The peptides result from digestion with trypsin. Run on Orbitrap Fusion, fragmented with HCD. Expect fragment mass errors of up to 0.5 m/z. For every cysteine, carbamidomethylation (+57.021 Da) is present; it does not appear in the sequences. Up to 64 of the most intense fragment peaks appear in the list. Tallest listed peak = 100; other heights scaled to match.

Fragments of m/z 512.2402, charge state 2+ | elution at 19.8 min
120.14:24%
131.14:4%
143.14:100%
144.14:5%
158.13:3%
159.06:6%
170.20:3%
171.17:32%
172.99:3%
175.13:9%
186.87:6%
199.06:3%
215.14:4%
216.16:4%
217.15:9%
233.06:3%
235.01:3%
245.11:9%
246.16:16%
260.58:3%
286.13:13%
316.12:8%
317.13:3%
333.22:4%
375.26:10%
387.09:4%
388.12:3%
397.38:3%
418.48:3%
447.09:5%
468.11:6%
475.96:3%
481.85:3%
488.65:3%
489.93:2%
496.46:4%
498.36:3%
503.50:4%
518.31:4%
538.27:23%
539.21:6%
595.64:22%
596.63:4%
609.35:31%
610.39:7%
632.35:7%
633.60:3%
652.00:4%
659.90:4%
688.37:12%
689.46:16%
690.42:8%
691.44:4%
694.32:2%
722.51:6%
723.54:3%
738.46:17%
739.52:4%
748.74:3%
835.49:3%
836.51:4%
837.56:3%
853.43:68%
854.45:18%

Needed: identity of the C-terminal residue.
R (arginine).

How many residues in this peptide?
The peptide is 9 residues long.

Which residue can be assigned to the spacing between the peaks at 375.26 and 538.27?
The interval measures 163.01 and matches tyrosine (Y), residue mass 163.06.

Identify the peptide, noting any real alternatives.
AVDEAYEAR (0.99)

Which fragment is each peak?
175.13 [y1] | 246.16 [y2] | 375.26 [y3] | 538.27 [y4] | 609.35 [y5] | 738.46 [y6] | 853.43 [y7] | 171.17 [b2] | 286.13 [b3] | 158.13 [y1-NH3] | 835.49 [y7-H2O] | 143.14 [a2] | 539.21 [y4 iso1] | 610.39 [y5 iso1] | 739.52 [y6 iso1] | 854.45 [y7 iso1]

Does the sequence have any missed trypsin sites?
Zero.

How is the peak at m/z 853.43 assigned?
mz=853.43; ion=y7; description=the last 7 residues (DEAYEAR), charge 1+

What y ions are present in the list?
y1, y2, y3, y4, y5, y6 and y7.

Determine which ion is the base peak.
Ion a2 is the peak at m/z 143.14: the first 2 residues (AV), charge 1+, minus CO.